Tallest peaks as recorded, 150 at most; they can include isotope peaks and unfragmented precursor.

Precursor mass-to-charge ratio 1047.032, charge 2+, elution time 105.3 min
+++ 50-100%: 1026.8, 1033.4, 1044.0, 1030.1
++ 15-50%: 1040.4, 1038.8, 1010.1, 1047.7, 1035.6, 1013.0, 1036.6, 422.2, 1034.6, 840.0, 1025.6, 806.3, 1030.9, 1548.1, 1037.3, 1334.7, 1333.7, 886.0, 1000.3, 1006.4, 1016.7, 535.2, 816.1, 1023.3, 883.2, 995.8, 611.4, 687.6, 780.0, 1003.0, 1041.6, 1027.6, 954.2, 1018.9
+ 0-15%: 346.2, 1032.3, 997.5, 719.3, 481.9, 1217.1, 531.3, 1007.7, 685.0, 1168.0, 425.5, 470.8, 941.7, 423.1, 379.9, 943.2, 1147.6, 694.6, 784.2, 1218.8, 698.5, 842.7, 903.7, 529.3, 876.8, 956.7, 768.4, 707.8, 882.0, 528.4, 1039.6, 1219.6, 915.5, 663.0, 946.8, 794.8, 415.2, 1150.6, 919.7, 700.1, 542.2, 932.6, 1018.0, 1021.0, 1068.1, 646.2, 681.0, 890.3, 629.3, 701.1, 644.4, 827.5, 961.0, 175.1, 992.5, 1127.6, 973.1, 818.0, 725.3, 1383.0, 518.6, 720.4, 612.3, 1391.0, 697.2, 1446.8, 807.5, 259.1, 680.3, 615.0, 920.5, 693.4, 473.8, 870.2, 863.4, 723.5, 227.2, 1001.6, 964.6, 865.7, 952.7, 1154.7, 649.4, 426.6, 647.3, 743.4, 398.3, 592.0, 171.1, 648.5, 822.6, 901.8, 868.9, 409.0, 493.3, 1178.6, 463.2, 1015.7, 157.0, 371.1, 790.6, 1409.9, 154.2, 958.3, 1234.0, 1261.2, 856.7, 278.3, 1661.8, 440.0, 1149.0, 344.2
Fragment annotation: 175.1 is y1+; 422.2 is y3+; 535.2 is y4+; 719.3 is y6+; 919.7 is y8+; 1034.6 is y9+; 1147.6 is y10+; 1218.8 is y11+; 1333.7 is y12+; 1446.8 is y13+; 259.1 is b3+; 346.2 is b4+; 647.3 is b7+; 157.0 is y1-H2O+; 415.2 is b5-H2O+; 529.3 is b6-NH3+; 629.3 is b7-H2O+; 743.4 is b8-NH3+; 720.4 is y6+ iso1; 1219.6 is y11+ iso1
Assignment: SGNSSLTLDALDLSALLC[Carbamidomethyl]SR (99%)
Share of listed intensity explained: 12%
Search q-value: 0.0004
From protein: Histidine phosphotransferase ChpT C-terminal domain-containing protein (Mchl_1808, B7KUG6)
Location: 2-21
Protein's organism: Methylorubrum extorquens
Neutral mass: 2092.049 Da
Stretches of unproven order: S1-N3, S5-T7, L13-S14, A15-L16, C18-S19

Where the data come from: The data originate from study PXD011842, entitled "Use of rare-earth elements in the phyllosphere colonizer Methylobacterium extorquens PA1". The analysed material came from Methylorubrum extorquens PA1. Recorded for this sample: strain: PA1; material: bacterial cells; setting: in planta (Arabidopsis thaliana phyllosphere). Digest: trypsin. Peptides were fragmented with HCD and the spectra were recorded on Orbitrap Fusion. Fragments were measured at unit resolution, so match them within 0.5 m/z.